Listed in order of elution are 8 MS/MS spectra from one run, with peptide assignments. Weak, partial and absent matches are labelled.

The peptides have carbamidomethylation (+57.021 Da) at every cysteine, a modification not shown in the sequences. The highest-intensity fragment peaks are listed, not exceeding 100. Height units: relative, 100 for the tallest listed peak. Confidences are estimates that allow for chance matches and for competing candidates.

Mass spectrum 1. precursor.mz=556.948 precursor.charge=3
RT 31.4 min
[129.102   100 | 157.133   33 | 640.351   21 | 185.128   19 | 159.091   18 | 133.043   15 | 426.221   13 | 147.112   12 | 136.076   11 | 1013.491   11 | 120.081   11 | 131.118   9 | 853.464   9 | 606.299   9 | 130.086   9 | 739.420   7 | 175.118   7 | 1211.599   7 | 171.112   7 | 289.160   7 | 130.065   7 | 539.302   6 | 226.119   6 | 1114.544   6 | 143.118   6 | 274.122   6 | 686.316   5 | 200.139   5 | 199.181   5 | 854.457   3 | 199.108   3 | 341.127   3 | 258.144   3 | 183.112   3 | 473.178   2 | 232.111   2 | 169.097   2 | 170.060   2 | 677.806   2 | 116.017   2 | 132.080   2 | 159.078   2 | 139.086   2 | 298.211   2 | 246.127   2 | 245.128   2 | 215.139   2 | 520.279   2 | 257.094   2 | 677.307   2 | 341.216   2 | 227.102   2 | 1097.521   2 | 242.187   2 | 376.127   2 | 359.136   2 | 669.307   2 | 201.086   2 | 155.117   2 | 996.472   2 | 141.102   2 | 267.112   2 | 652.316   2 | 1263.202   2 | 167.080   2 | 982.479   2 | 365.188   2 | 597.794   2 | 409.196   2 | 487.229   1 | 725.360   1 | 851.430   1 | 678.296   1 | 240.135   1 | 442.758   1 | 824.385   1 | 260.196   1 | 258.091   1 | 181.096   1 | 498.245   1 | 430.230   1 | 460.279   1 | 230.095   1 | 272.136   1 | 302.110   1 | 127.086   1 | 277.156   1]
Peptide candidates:
#1 ALICPTCNVTIHNR [very high]
PTMs: only the fixed ones; Intensity explained: 41%; Taxon: Homo sapiens
Interpreted peaks:
  133.043 imm C(cam)
  157.133 a2
  175.118 y1
  185.128 b2
  272.136 y2-NH3
  289.160 y2
  298.211 b3
  341.127 int(CPT-H2O)
  359.136 int(CPT)
  376.127 int(TCN)
  409.196 y3-NH3
  426.221 y3
  473.178 int(PTCN)
  498.245 y8-H2O++
  539.302 y4
  597.794 y10-NH3++
  606.299 y10++
  640.351 y5
  677.307 y11-H2O++
  677.806 y11-NH3++
  686.316 y11++
  739.420 y6
  853.464 y7
  996.472 y8-NH3
  1013.491 y8
  1097.521 y9-NH3
  1114.544 y9
  1211.599 y10

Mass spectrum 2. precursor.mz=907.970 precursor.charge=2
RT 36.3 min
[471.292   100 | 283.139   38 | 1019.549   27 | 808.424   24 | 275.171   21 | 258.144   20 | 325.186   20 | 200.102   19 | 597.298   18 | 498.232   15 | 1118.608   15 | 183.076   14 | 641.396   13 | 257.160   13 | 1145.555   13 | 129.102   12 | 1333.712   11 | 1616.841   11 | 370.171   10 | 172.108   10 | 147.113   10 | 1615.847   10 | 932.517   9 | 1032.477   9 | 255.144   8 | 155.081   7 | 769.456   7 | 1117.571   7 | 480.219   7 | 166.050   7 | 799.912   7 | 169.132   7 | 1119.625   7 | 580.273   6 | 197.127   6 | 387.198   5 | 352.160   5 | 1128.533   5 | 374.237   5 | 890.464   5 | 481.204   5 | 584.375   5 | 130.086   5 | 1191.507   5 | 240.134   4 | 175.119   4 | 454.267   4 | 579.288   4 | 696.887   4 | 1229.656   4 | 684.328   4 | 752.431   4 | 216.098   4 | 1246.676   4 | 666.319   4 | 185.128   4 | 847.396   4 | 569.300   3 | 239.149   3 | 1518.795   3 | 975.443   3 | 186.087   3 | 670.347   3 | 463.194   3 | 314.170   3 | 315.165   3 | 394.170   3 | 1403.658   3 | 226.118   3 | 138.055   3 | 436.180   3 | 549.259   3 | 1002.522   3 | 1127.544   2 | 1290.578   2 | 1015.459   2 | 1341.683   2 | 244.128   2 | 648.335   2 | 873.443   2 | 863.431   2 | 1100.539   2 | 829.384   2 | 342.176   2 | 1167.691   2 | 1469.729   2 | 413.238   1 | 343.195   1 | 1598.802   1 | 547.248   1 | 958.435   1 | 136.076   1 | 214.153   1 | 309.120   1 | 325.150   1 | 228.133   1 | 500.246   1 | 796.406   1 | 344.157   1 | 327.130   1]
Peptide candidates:
#1 AQPGQSQVSYQGLPVQK [very high]
PTMs: none; Intensity explained: 74%; Taxon: Homo sapiens
Interpreted peaks:
  129.102 y1-H2O
  130.086 y1-NH3
  136.076 imm Y
  147.113 y1
  155.081 int(PG)
  169.132 int(PV-CO)
  172.108 a2
  183.076 b2-NH3
  186.087 int(GQ)
  197.127 int(PV)
  200.102 b2
  216.098 int(QS)
  226.118 int(QP)
  228.133 int(QV)
  257.160 y2-H2O
  258.144 y2-NH3
  275.171 y2
  283.139 int(QPG)
  315.165 int(SQV)
  325.186 int(PVQ)
  344.157 int(QSQ)
  370.171 int(PGQS)
  374.237 y3
  436.180 int(SYQG)
  454.267 y4-NH3
  471.292 y4
  498.232 int(PGQSQ)
  584.375 y5
  597.298 int(PGQSQV)
  641.396 y6
  752.431 y7-NH3
  769.456 y7
  799.912 y15-NH3++
  808.424 y15++
  932.517 y8
  1002.522 y9-NH3
  1019.549 y9
  1118.608 y10
  1229.656 y11-NH3
  1246.676 y11
  1333.712 y12
  1518.795 y14
  1598.802 y15-NH3
  1615.847 y15
  1616.841 y15 M+1

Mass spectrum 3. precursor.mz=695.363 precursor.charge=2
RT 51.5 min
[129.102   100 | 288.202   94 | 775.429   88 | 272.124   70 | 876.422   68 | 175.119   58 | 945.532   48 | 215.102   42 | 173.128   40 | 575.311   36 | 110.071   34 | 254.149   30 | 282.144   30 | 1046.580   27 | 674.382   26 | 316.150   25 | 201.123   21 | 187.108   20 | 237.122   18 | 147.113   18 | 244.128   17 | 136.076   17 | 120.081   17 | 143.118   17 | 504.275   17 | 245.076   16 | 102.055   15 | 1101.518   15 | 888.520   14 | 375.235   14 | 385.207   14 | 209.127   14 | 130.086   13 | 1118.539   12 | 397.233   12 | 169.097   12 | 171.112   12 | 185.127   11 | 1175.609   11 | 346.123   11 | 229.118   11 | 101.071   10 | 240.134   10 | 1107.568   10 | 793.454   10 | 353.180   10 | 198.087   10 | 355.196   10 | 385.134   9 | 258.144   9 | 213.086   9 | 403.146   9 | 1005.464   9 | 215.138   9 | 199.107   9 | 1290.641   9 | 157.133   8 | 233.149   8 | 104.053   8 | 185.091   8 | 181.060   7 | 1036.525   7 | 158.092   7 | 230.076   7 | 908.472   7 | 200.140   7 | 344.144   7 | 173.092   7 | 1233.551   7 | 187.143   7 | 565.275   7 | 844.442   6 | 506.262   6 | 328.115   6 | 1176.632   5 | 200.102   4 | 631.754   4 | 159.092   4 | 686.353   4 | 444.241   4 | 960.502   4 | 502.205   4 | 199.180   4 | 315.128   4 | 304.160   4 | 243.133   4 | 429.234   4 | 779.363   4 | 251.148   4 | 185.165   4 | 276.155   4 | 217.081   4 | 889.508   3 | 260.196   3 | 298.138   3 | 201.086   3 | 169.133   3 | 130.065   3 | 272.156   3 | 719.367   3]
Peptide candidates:
#1 VDETGITVASLER [very high]
PTMs: none; Intensity explained: 33%; Taxon: Homo sapiens
Interpreted peaks:
  102.055 imm E
  158.092 y1-NH3
  175.119 y1
  187.108 a2
  215.102 b2
  240.134 int(VAS-H2O)
  258.144 int(VAS)
  304.160 y2
  316.150 a3
  328.115 int(DET-H2O)
  344.144 b3
  346.123 int(DET)
  403.146 int(DETG)
  502.205 b5
  504.275 y4
  575.311 y5
  674.382 y6
  686.353 p-H2O++
  775.429 y7
  888.520 y8
  945.532 y9
  1046.580 y10
  1175.609 y11
  1290.641 y12

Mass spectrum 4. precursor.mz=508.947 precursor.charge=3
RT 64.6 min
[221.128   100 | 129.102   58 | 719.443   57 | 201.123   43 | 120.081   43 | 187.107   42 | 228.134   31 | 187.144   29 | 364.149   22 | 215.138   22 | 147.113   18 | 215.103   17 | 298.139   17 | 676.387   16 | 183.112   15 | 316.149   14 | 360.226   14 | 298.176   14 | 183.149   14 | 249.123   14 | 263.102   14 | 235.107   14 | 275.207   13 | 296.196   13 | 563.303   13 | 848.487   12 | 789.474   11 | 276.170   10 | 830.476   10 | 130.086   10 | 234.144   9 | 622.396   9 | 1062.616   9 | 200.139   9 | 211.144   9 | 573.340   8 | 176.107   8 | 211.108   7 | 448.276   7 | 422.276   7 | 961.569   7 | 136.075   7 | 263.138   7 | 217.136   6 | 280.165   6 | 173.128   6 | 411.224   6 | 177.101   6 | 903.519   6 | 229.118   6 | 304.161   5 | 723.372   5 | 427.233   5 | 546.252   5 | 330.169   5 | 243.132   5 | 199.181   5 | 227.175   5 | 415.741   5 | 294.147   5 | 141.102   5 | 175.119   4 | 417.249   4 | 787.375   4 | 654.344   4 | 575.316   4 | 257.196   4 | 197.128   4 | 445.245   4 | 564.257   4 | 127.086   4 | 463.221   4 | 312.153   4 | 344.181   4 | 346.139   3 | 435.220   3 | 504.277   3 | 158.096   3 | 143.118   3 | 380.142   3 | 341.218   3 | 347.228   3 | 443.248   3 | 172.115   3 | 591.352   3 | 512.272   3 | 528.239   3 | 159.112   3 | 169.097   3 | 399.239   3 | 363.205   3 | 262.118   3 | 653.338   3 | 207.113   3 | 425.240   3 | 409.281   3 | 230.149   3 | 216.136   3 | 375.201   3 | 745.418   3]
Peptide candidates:
#1 TFDVTLEPLSFKK [very high]
PTMs: none; Intensity explained: 47%; Taxon: Homo sapiens
Interpreted peaks:
  120.081 imm F
  129.102 y1-H2O
  130.086 y1-NH3
  147.113 y1
  221.128 a2
  249.123 b2
  257.196 y2-H2O
  275.207 y2
  280.165 int(PLS-H2O)
  298.139 int(DVT-H2O)
  298.176 int(PLS)
  316.149 int(DVT)
  344.181 int(TLE)
  346.139 b3-H2O
  360.226 y6++
  364.149 b3
  415.741 y7-H2O++
  422.276 y3
  435.220 a4
  443.248 int(VTLE)
  445.245 int(PLSF)
  463.221 b4
  546.252 b5-H2O
  573.340 int(PLSFK)
  622.396 y5
  719.443 y6
  830.476 y7-H2O
  848.487 y7
  961.569 y8
  1062.616 y9

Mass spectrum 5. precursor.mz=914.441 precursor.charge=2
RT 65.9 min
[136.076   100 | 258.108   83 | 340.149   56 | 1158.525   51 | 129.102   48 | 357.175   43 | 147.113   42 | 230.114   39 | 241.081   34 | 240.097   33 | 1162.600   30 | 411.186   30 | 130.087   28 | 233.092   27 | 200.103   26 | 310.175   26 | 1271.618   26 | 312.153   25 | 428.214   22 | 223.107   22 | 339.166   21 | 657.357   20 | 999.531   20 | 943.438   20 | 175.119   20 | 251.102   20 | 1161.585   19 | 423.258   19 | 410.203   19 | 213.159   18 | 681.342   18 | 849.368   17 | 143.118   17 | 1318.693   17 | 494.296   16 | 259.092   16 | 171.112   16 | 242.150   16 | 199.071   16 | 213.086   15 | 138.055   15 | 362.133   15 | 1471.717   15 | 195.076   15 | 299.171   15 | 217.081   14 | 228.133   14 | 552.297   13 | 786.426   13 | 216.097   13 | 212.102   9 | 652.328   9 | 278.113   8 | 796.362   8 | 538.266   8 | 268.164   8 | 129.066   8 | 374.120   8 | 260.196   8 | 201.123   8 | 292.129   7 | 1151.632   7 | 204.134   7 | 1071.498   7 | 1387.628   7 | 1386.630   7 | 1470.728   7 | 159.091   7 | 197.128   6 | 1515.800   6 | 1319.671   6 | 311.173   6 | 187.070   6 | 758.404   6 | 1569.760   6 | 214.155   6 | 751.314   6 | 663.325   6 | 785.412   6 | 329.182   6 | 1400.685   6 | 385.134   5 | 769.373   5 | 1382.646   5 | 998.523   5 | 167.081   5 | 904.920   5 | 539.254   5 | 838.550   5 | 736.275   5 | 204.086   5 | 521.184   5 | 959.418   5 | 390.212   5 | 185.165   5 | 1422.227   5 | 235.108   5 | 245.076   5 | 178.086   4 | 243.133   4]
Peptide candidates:
#1 QEVAQLSQFDEELYK via the M+1 peak [high]
PTMs: none; Intensity explained: 64%; Taxon: Homo sapiens
Interpreted peaks:
  129.102 y1-H2O
  130.087 y1-NH3
  136.076 imm Y
  143.118 int(VA-CO)
  147.113 y1
  171.112 int(VA)
  200.103 int(AQ)
  201.123 int(LS)
  214.155 int(QL-CO)
  216.097 int(SQ)
  217.081 int(DE-CO)
  230.114 a2
  240.097 b2-H2O
  241.081 b2-NH3
  242.150 int(QL)
  243.133 int(EL)
  245.076 int(DE)
  258.108 b2
  259.092 int(EE)
  299.171 int(VAQ)
  310.175 y2
  329.182 a3
  339.166 b3-H2O
  340.149 b3-NH3
  357.175 b3
  374.120 int(DEE)
  410.203 b4-H2O
  411.186 b4-NH3
  423.258 y3
  428.214 b4
  521.184 int(FDEE)
  538.266 b5-H2O
  539.254 b5-NH3
  552.297 y4
  652.328 b6-NH3
  663.325 y5-H2O
  681.342 y5
  796.362 y6
  943.438 y7
  1071.498 y8
  1158.525 y9
  1271.618 y10
  1382.646 y11-NH3
  1386.630 b12-H2O
  1387.628 b12-H2O M+1
  1470.728 y12
  1569.760 y13

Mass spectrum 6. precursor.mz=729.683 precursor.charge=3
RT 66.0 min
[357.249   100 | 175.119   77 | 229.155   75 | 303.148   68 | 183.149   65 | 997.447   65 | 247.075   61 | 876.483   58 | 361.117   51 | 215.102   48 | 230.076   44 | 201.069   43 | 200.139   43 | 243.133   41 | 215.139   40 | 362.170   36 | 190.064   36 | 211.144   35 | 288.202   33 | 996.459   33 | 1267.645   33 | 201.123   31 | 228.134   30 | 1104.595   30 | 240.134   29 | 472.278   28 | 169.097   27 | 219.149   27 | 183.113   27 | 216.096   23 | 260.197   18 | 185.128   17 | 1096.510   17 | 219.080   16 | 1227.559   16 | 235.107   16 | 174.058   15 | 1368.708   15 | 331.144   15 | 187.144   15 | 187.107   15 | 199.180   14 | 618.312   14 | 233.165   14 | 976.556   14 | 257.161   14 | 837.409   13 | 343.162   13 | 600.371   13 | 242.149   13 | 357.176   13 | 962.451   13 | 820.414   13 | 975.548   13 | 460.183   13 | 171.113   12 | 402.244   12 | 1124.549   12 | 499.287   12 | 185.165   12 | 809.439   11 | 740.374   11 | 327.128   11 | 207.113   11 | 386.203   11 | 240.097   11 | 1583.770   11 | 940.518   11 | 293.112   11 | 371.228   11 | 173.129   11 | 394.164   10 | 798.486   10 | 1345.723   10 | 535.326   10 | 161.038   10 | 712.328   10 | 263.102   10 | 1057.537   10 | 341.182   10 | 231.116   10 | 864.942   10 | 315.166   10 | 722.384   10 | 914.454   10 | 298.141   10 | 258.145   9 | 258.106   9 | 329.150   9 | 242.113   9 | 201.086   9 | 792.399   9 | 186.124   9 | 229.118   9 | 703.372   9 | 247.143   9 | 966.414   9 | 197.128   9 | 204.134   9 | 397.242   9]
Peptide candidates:
#1 MDNLESQTYEVFEKDPIK via the M+1 peak [high]
PTMs: none; Intensity explained: 23%; Taxon: Homo sapiens
Interpreted peaks:
  219.080 a2
  247.075 b2
  260.197 y2
  341.182 int(KDP)
  343.162 int(DNL)
  357.176 int(NLE)
  357.249 y3
  361.117 b3
  472.278 y4
  600.371 y5
  740.374 y12-NH3++
  792.399 y13++
  876.483 y7
  975.548 y8
  976.556 y8 M+1
  1104.595 y9
  1267.645 y10
  1368.708 y11

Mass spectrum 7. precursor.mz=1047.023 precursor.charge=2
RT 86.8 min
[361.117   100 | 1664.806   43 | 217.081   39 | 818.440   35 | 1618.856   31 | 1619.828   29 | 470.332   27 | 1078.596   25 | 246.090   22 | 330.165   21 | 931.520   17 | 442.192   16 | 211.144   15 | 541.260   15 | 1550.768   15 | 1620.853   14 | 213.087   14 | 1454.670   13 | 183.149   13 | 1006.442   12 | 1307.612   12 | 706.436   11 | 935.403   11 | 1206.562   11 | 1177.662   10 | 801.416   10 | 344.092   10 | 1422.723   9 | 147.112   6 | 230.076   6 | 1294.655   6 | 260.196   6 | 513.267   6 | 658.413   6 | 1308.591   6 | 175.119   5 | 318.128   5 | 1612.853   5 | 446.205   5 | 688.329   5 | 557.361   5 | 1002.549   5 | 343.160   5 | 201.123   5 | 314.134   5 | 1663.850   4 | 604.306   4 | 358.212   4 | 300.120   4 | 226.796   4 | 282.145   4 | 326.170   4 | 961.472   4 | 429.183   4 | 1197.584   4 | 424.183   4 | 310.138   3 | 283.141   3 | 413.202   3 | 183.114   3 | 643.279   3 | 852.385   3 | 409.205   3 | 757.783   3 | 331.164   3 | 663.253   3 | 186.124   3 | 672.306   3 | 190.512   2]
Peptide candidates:
#1 MNDLPDTQVFICTSPLLK via the M+1 peak [high]
PTMs: only the fixed ones; Intensity explained: 58%; Taxon: Homo sapiens
Interpreted peaks:
  147.112 y1
  183.149 int(LP-CO)
  211.144 int(LP)
  213.087 int(PD)
  217.081 int(DT)
  230.076 int(ND)
  246.090 b2
  260.196 y2
  314.134 int(PDT)
  326.170 int(DLP)
  343.160 int(NDL)
  344.092 b3-NH3
  361.117 b3
  442.192 int(PDTQ)
  470.332 y4
  541.260 int(PDTQV)
  557.361 y5
  658.413 y6
  688.329 int(PDTQVF)
  801.416 y7-NH3
  818.440 y7
  931.520 y8
  1078.596 y9
  1177.662 y10
  1618.856 y14

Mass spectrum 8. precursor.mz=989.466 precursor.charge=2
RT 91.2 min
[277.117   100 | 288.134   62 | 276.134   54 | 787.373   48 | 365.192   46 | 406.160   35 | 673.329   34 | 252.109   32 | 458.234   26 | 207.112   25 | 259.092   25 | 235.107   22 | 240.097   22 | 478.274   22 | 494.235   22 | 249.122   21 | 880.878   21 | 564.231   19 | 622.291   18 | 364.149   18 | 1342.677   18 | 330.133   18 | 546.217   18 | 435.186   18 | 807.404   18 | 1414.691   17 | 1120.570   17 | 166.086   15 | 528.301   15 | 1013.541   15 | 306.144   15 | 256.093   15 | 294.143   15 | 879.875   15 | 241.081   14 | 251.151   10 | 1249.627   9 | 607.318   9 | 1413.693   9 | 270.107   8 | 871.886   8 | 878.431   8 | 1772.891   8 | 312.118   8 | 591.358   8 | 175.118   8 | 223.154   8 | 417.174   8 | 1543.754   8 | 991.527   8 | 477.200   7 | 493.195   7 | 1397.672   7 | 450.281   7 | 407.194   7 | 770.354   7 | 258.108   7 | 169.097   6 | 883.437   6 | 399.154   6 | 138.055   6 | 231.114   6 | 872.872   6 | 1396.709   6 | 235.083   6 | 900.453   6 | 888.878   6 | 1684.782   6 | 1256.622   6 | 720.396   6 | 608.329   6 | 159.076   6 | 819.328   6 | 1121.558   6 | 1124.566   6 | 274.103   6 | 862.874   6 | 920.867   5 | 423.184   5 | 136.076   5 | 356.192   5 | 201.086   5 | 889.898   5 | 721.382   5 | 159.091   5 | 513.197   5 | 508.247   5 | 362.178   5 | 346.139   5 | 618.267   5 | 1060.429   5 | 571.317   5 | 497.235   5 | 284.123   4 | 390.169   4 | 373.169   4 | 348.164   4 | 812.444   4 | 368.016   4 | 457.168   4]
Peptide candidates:
#1 ASFEEASN[Deamidated]QLINHIEQF [low]
#2 ASFEEASNQ[Deamidated]LINHIEQF [very low]
These differ only in where the modification sits.
Taxon: Homo sapiens
Interpreted peaks (best match):
  159.076 b2
  166.086 y1
  256.093 int(ASN[Deamidated]-H2O)
  274.103 int(ASN[Deamidated])
  276.134 y2-H2O
  277.117 y2-NH3
  288.134 b3-H2O
  294.143 y2
  306.144 b3
  346.139 int(SFE-H2O)
  364.149 int(SFE)
  365.192 int(INH)
  406.160 y3-NH3
  407.194 a4
  417.174 b4-H2O
  423.184 y3
  435.186 b4
  477.200 int(FEEA)
  478.274 int(LINH)
  493.195 int(SFEE)
  494.235 int(NHIE)
  508.247 int(HIEQ)
  546.217 b5-H2O
  564.231 b5
  673.329 y5
  787.373 y6
  883.437 y7-NH3
  900.453 y7
  1013.541 y8
  1124.566 y9-NH3
  1256.622 y10
  1397.672 y12-NH3
  1414.691 y12
  1684.782 b15

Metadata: The sample originates from Homo sapiens. Experimental condition: clinical group: rheumatoid arthritis; material: CD8+ T cells; treatment: tocilizumab; time: 4 months; method: LC-MS/MS Q Exactive. Precursors were fragmented using HCD.